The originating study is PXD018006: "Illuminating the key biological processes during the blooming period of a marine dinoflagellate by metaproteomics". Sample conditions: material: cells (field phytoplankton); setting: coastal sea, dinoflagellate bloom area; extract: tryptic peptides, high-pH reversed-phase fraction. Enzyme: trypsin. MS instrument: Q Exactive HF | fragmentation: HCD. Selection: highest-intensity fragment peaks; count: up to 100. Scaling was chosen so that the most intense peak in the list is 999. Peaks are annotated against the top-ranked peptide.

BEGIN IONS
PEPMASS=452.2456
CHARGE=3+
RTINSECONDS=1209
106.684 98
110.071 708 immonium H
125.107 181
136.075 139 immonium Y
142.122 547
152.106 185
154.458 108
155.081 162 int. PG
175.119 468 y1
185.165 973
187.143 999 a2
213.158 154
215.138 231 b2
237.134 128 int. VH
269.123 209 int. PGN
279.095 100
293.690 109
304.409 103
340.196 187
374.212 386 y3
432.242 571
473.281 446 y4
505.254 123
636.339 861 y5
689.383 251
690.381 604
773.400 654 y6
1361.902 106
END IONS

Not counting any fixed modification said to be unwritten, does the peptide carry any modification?
No, none to report.

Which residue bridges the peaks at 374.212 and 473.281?
The separation is 99.069, consistent with valine (V) at residue mass 99.068.

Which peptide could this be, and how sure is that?
1. LTPGNVHYVAQR 99%